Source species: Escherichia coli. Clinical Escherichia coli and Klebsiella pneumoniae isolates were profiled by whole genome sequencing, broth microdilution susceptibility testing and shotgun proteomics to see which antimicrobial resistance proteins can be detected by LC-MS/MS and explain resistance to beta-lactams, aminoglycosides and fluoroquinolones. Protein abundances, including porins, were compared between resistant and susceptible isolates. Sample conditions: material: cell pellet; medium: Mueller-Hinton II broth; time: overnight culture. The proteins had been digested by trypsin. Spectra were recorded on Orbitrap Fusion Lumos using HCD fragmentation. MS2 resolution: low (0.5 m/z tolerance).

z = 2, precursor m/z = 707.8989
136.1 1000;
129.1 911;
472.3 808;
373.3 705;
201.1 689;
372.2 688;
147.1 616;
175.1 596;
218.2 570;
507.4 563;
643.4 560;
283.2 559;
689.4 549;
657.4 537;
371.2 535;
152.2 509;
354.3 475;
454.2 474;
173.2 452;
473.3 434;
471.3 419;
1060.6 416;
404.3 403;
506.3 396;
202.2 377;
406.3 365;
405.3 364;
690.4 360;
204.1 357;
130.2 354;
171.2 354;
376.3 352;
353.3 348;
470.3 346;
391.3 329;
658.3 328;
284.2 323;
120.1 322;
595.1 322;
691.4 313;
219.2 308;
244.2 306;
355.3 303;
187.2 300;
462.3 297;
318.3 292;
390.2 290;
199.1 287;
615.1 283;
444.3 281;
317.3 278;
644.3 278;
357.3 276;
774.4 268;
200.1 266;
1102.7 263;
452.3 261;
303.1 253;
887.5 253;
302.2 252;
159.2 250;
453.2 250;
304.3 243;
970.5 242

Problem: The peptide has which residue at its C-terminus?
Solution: Lysine, i.e. K.

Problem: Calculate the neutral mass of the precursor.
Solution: The expression (m/z − 1.00728) × 2 evaluates to 1413.783 Da.

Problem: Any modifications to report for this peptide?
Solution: No, none to report.

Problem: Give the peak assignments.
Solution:
* 147.1 = y1 +K
* 204.1 = y2 +G
* 1060.6 = y9
* 595.1 = y10(2+) +K
* 470.3 = b4
* 129.1 = y1-H2O
* 452.3 = b4-H2O
* 199.1 = a2

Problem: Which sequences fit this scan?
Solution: ILKDLDEDIRGK (prob. 0.99)